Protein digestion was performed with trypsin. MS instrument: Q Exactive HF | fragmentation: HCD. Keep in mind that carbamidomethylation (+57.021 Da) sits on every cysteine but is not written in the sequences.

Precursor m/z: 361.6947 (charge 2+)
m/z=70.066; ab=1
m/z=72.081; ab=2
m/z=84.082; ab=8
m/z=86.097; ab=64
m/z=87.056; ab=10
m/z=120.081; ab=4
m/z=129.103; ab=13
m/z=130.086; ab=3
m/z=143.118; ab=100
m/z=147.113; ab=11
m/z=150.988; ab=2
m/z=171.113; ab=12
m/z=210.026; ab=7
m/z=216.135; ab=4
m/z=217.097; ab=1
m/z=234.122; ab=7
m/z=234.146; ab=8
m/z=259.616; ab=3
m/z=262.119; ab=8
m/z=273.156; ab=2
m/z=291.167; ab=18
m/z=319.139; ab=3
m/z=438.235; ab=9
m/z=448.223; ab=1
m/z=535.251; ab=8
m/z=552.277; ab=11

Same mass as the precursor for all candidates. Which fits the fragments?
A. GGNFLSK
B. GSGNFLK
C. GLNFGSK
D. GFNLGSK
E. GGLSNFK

The answer is C.

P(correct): 0.99
Peaks accounted for: 147.113 y1 | 234.146 y2 | 291.167 y3 | 438.235 y4 | 552.277 y5 | 171.113 b2 | 129.103 y1-H2O | 130.086 y1-NH3 | 216.135 y2-H2O | 273.156 y3-H2O | 535.251 y5-NH3 | 143.118 a2 | 234.122 NF-CO internal | 262.119 NF internal | 319.139 NFG internal | 84.082 imm(K-NH3) | 86.097 imm(L/I) | 87.056 imm(N) | 120.081 imm(F)